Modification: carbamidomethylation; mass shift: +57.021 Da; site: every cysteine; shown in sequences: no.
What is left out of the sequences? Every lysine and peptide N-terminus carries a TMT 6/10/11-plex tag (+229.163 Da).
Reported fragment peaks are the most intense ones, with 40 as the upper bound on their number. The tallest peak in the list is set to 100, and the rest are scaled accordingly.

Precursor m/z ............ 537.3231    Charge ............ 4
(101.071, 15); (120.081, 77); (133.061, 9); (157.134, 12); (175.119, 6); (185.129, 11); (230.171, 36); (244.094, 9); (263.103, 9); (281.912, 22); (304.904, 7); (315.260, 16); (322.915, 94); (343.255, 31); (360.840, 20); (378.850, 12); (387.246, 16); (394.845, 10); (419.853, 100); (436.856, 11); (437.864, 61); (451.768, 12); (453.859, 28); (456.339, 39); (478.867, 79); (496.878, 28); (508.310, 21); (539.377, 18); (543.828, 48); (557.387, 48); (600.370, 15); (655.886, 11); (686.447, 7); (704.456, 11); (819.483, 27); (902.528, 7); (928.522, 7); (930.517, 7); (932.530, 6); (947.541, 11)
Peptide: ILTFDQLALESPKGR (prob. 99%)
Elemental formula: C92[13C]8H166N22[15N]2O27 | Theoretical neutral mass: 2145.2563 Da | Error: +3.2 ppm | Matched intensity: 51% | Backbone bonds with an ion: 12 of 14 | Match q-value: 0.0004 | Protein: Large ribosomal subunit protein eL18 (Rpl18, P35980) | Residues: 120-134 | Taxon: Mus musculus | Neutral mass: 2145.263 Da | Order taken from the database: P12-G14
Fragment matches:
(101.071, 15) imm(Q); (120.081, 77) imm(F); (133.061, 9) n/a; (157.134, 12) internal LA-CO; (175.119, 6) y1; (185.129, 11) internal LA; (230.171, 36) tag ion; (244.094, 9) internal DQ; (263.103, 9) internal FD; (281.912, 22) n/a; (304.904, 7) n/a; (315.260, 16) a1; (322.915, 94) n/a; (343.255, 31) b1; (360.840, 20) n/a; (378.850, 12) n/a; (387.246, 16) y5++; (394.845, 10) n/a; (419.853, 100) n/a; (436.856, 11) n/a; (437.864, 61) n/a; (451.768, 12) y6++; (453.859, 28) n/a; (456.339, 39) b2; (478.867, 79) n/a; (496.878, 28) n/a; (508.310, 21) y7++; (539.377, 18) b3-H2O; (543.828, 48) y8++; (557.387, 48) b3; (600.370, 15) y9++; (655.886, 11) y10-NH3++; (686.447, 7) y4; (704.456, 11) b4; (819.483, 27) b5; (902.528, 7) y6; (928.522, 7) n/a; (930.517, 7) b6-NH3; (932.530, 6) n/a; (947.541, 11) b6

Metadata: The sample derives from Mus musculus. Sample details: strain: C3H/10T1/2; material: cell lysate; extract: 4xS1m aptamer RNA pulldown, RNase A eluate. Peptides were generated by digestion with trypsin. The measurements used LTQ Orbitrap Elite as the mass spectrometer and HCD for fragmentation.